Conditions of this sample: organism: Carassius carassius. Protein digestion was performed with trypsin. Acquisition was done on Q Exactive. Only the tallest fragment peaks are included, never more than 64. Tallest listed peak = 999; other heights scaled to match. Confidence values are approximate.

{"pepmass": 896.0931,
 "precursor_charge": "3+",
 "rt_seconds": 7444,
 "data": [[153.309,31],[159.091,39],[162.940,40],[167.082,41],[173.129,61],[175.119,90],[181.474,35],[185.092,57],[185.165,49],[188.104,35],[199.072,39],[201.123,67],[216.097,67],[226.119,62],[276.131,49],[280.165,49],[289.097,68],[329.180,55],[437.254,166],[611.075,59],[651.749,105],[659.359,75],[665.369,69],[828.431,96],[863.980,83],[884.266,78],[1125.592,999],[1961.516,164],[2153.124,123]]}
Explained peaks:
  167.082 internal PS-H2O
  173.129 internal SL-CO
  175.119 y1
  185.092 internal PS
  188.104 a2
  199.072 b2-NH3
  201.123 internal SL
  216.097 b2
  226.119 internal GAP
  289.097 internal C(+57.02)GA
  437.254 y3
  665.369 y5
  828.431 y6
  1125.592 y9
Peptide candidates:
  NTASLNDETEVVC(+57.02)GAPSIYLDYVR, 90%
Theoretical neutral mass: 2685.2592 Da
Matched intensity: 65%
Backbone bonds with an ion: 6 of 23
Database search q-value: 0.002
Cleavage: one end was not made by the enzyme
Stretches of unproven order: N1-T2, A3-A15, P16-I18, L20-D21, Y22-V23